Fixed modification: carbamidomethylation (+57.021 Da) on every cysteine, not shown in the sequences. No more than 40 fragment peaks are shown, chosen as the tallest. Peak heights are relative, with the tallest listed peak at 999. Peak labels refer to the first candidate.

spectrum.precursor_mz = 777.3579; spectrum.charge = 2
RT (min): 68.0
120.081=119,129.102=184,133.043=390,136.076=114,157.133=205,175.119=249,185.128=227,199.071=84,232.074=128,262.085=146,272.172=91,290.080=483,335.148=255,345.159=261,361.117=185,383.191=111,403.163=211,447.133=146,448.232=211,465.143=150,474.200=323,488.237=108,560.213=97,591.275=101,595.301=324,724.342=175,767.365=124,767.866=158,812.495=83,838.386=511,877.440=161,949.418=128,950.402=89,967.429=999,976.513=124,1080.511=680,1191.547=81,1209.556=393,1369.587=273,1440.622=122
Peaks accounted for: y1 (175.119), y2 (335.148), y3 (448.232), y4 (595.301), y5 (724.342), y6 (838.386), y7 (967.429), y8 (1080.511), y9 (1209.556), y10 (1369.587), y11 (1440.622), b2 (185.128), b3 (345.159), b4 (474.200), y7-H2O (949.418), y7-NH3 (950.402), y9-H2O (1191.547), a2 (157.133), int. AC (232.074), int. CE-CO (262.085), int. CE (290.080), int. ACE (361.117), int. CEI (403.163), F immonium (120.081), C(cam) immonium (133.043)
Peptide call: IACEIENEFLCR, confident, 99%
Elemental formula: C65H104N18O22S2; Calculated mass: 1552.7014 Da; Error: -0.1 ppm; Precursor neutral mass: 1552.701 Da; Order taken from the database: none

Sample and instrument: Species of origin: Nasonia vitripennis. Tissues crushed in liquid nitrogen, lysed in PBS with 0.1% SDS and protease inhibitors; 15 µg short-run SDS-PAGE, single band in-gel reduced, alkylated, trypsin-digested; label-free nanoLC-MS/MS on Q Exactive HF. Peptides were produced with trypsin as the protease. Note that the instrument was Q Exactive HF.